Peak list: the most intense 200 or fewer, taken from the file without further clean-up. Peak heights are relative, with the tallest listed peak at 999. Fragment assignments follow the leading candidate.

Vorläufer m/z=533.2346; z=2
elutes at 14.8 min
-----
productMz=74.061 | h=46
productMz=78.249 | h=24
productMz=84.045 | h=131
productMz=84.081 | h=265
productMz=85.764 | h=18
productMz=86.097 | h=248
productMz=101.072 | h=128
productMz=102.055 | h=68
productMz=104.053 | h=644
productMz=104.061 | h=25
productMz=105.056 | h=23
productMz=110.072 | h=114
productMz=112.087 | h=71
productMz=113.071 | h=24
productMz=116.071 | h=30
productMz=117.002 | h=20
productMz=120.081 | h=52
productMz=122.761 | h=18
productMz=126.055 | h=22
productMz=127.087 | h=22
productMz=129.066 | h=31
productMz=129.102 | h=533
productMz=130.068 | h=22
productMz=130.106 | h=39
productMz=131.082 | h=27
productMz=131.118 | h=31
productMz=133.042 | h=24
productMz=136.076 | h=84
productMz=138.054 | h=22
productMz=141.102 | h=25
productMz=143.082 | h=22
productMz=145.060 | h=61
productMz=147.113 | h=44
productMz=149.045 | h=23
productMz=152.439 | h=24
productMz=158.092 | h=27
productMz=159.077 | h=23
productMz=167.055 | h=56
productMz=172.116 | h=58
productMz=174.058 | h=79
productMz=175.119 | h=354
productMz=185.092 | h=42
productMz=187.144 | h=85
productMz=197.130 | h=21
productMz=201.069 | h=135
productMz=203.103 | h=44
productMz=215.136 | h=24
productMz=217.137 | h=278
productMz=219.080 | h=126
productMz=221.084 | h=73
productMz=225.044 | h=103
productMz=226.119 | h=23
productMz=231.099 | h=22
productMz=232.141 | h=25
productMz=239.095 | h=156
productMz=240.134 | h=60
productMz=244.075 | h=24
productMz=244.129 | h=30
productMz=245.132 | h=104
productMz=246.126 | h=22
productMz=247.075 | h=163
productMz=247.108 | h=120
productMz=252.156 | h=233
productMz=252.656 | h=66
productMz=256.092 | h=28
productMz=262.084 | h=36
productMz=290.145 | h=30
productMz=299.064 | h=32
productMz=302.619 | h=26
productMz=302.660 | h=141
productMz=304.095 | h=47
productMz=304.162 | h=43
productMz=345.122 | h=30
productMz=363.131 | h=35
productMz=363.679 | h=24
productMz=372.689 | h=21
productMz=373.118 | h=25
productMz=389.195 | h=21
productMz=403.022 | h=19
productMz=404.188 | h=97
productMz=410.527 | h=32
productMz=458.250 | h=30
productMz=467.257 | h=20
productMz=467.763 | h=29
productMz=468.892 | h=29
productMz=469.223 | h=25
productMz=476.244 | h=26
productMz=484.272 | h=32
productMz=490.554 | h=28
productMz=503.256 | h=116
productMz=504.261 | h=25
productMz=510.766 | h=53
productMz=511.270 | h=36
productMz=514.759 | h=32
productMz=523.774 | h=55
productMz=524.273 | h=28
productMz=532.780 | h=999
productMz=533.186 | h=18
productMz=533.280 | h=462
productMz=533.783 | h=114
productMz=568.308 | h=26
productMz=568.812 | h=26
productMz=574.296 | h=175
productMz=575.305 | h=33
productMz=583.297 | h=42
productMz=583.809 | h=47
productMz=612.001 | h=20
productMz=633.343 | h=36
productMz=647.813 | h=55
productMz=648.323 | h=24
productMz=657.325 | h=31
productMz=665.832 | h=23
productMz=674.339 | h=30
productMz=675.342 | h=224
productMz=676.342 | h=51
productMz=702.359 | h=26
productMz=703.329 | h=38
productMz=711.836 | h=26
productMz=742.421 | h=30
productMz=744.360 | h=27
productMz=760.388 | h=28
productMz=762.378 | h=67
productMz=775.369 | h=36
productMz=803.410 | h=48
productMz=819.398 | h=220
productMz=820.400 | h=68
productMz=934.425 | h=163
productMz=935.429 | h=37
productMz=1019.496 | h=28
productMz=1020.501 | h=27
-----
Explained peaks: 175.119 (y1 +R), 290.145 (y2 +D), 404.188 (y3 +N), 503.256 (y4 +V), 574.296 (y5 +A), 675.342 (y6 +T), 762.378 (y7 +S), 819.398 (y8 +G), 934.425 (y9 +D), 247.075 (b2 +MD), 304.095 (b3 +G), 158.092 (y1-NH3), 657.325 (y6-H2O), 744.360 (y7-H2O), 372.689 (y7-H2O++), 373.118 (b4-H2O), 219.080 (a2), 74.061 (immonium T), 104.053 (immonium M), 112.087 (immonium R-NH3), 105.056 (immonium M M+1), 504.261 (y4 M+1), 676.342 (y6 M+1), 820.400 (y8 M+1), 935.429 (y9 M+1)
Best candidate: MDGSTAVNDR - 99%
Modified residues: none
Molecular formula: C40H68N14O18S
Monoisotopic mass: 1064.4557 Da
Precursor mass error: -1.0 ppm
Backbone bonds with an ion: 9 of 9
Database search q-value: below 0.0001
Source protein: SWI:SNF matrix associated (A0A068Y3Z0)
Protein positions: 1062-1071

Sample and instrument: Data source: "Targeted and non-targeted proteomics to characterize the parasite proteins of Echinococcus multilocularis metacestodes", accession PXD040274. Origin (species): Echinococcus multilocularis. Conditions of this sample: material: metacestode vesicle tissue; method: nanoLC C18, Q Exactive, data-dependent label-free. Digestion: trypsin. Ion dissociation was performed by HCD.